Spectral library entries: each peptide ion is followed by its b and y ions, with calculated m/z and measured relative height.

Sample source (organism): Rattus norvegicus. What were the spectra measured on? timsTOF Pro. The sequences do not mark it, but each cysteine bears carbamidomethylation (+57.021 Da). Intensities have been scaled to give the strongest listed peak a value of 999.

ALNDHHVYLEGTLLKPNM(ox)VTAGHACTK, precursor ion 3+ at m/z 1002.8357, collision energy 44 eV
(479.228,630) "y4"
(596.791,921) "b10 2+"
(651.800,970) "y12 2+"
(688.316,514) "b6"
(715.848,592) "y13 2+"
(787.385,601) "b7"
(788.910,630) "b14 2+"
(852.957,999) "b15 2+"
(1264.639,427) "b23 2+"
(1302.593,466) "y12"
(1543.772,407) "y14"

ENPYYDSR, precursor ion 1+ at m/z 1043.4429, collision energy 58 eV
(244.093,666) "b2"
(262.151,846) "y2"
(341.146,603) "b3"
(377.178,855) "y3"
(504.209,576) "b4"
(540.241,963) "y4"
(667.272,756) "b5"
(703.305,81) "y5"
(782.299,594) "b6"
(800.357,405) "y6"
(914.400,999) "y7"

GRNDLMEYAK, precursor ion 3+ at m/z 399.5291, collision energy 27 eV
(328.173,410) "b3"
(381.213,420) "y3"
(443.200,999) "b4"
(492.229,639) "y8 2+"
(510.256,989) "y4"
(556.284,450) "b5"
(641.296,500) "y5"
(687.324,529) "b6"

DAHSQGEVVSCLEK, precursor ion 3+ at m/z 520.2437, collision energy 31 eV
(276.155,845) "y2"
(389.239,487) "y3"
(411.162,463) "b4"
(539.221,463) "b5"
(549.270,471) "y4"
(596.242,666) "b6"
(636.302,739) "y5"
(725.285,999) "b7"
(735.371,544) "y6"
(824.353,853) "b8"
(834.439,325) "y7"
(963.482,374) "y8"

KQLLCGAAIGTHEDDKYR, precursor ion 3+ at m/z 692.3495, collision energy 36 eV
(466.277,620) "y3"
(478.273,999) "b9 2+"
(560.755,698) "y9 2+"
(581.304,456) "y4"
(617.297,672) "y10 2+"
(625.837,542) "b12 2+"
(652.815,396) "y11 2+"
(688.334,818) "y12 2+"
(690.359,551) "b13 2+"
(696.331,439) "y5"
(716.844,603) "y13 2+"
(771.418,508) "b7"
(796.860,801) "y14 2+"
(805.386,542) "b15 2+"
(825.374,525) "y6"
(842.455,517) "b8"
(853.402,810) "y15 2+"
(909.944,465) "y16 2+"
(962.433,405) "y7"
(973.973,629) "y17 2+"
(1120.502,482) "y9"

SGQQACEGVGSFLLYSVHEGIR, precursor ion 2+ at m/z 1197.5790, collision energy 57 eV
(345.224,365) "y3"
(401.178,849) "b4"
(472.215,623) "b5"
(474.267,677) "y4"
(611.326,354) "y5"
(632.246,881) "b6"
(710.394,483) "y6"
(761.288,236) "b7"
(797.426,999) "y7"
(818.310,709) "b8"
(917.378,451) "b9"
(960.490,569) "y8"
(1073.574,430) "y9"
(1208.500,354) "b12"
(1333.726,97) "y11"
(1477.780,387) "y13"

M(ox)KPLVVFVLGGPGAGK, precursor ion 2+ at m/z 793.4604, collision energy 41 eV
(276.138,999) "b2"
(373.190,471) "b3"
(429.246,715) "y5"
(486.267,690) "y6"
(486.274,779) "b4"
(543.289,747) "y7"
(585.343,439) "b5"
(656.373,544) "y8"
(684.411,211) "b6"
(755.441,341) "y9"
(831.480,455) "b7"
(902.509,406) "y10"
(930.548,187) "b8"
(1001.578,260) "y11"
(1100.646,463) "y12"
(1100.654,349) "b10"
(1157.675,382) "b11"
(1213.730,601) "y13"
(1310.783,317) "y14"
(1311.749,398) "b13"

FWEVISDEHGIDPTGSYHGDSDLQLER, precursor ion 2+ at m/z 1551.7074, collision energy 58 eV
(545.304,901) "y4"
(658.388,539) "y5"
(860.447,999) "y7"
(877.409,891) "b7"
(1006.452,88) "b8"
(1313.616,88) "b11"

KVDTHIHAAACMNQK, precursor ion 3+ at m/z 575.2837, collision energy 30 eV
(343.198,516) "b3"
(416.227,646) "b7 2+"
(451.746,424) "b8 2+"
(487.264,509) "b9 2+"
(515.732,392) "y9 2+"
(520.255,718) "y4"
(522.783,633) "b10 2+"
(581.304,196) "b5"
(602.798,340) "b11 2+"
(668.318,379) "b12 2+"
(680.285,268) "y5"
(691.327,509) "y12 2+"
(694.388,999) "b6"
(725.340,594) "b13 2+"
(748.840,627) "y13 2+"
(751.323,157) "y6"
(798.375,490) "y14 2+"
(822.360,313) "y7"
(893.397,764) "y8"
(1030.456,385) "y9"
(1204.589,274) "b11"
(1335.630,131) "b12"